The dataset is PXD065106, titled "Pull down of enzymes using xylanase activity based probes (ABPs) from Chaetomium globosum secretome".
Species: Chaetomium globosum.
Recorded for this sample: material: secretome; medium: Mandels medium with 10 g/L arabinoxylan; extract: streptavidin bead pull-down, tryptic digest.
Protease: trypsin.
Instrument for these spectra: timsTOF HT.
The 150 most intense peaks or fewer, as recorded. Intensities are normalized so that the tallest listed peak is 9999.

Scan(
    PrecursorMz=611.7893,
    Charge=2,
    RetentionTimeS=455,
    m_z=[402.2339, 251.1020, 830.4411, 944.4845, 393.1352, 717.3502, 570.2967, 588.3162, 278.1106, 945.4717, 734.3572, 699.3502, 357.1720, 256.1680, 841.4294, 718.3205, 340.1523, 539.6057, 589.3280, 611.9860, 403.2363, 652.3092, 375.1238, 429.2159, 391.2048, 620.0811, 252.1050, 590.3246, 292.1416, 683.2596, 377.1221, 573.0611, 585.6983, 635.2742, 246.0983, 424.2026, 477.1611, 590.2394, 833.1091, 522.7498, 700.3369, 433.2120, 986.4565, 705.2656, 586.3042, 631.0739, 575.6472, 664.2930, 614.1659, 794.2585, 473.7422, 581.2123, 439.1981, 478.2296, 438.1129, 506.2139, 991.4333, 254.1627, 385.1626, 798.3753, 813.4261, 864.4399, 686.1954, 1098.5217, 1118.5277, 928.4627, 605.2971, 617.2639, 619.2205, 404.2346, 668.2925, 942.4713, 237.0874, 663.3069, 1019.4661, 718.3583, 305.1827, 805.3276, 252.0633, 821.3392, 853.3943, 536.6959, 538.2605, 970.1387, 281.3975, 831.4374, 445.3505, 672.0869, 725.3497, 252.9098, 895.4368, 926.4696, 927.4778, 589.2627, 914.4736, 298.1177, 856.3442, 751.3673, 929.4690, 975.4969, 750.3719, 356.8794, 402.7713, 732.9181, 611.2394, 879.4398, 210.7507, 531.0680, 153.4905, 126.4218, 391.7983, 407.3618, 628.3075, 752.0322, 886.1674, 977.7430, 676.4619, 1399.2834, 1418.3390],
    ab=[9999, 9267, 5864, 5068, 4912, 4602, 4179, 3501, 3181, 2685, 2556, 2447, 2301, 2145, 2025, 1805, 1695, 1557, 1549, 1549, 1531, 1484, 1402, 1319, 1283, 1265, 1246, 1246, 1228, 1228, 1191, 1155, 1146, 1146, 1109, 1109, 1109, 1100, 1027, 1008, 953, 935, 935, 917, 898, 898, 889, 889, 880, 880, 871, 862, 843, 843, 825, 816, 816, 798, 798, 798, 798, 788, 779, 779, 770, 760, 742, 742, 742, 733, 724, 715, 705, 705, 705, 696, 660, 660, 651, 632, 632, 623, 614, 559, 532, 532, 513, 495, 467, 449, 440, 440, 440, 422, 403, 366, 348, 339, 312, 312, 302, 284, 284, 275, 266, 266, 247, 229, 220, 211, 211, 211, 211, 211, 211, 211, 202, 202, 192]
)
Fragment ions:
305.1827	y3 +SAK
402.2339	y4 +P
588.3162	y5 +W
717.3502	y6 +E
830.4411	y7 +L
944.4845	y8 +N
393.1352	b3 +DYN
635.2742	b5 +LE
821.3392	b6 +W
570.2967	y5-H2O
699.3502	y6-H2O
700.3369	y6-NH3
813.4261	y7-NH3
926.4696	y8-H2O
375.1238	b3-H2O
617.2639	b5-H2O
251.1020	a2
429.2159	LEW internal
252.1050	a2 isotope
403.2363	y4 isotope
718.3583	y6 isotope
831.4374	y7 isotope
927.4778	y8-H2O isotope
Suggested sequence: DYNLEWPSAK, 99%
PTMs: none
Matched intensity: 44%
Cleavages seen: 6 of 9
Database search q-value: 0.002
Precursor neutral mass: 1221.564 Da
Order not fixed by the main ion series: D1-Y2, S8-K10